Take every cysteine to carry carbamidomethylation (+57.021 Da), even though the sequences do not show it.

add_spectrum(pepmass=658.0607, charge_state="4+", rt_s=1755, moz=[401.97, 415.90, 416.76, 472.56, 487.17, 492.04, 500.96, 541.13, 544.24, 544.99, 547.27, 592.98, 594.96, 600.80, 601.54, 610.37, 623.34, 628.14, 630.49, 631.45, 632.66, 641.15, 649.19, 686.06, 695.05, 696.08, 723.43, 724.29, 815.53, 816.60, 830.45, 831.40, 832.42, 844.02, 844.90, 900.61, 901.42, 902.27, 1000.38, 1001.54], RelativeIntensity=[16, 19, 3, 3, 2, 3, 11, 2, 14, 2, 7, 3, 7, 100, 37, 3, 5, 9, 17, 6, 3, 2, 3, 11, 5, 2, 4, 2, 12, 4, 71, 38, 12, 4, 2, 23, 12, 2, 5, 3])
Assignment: GERGFP[Oxidation]GLP[Oxidation]GPSGEP[Oxidation]GKQGPSGSSGER [35%]; or something unlisted [65%]
Precursor neutral mass: 2628.214 Da
Assigned peaks: y(13)^2+ 630.49, y(15)^2+ 723.43, y(17)^2+ 815.53, y(17)^3+ 544.24, y(18)^2+ 844.02, y(19)^2+ 900.61, y(19)^3+ 600.80, b(5) 547.27, b(8) 830.45, b(8)^2+ 415.90, b(10) 1000.38, b(10)^2+ 500.96, b(12)^2+ 592.98, b(14)^2+ or y(14)-H2O^2+ 686.06, b(8) iso1 831.40, b(10) iso1 1001.54

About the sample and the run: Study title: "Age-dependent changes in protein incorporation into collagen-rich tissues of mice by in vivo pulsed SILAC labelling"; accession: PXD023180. The sample was prepared from Mus musculus. Experimental condition: treatment: pulsed SILAC heavy lysine diet. The enzyme used for digestion was trypsin. MS2 fragmentation method: CID. MS2 resolution: low (0.5 m/z tolerance).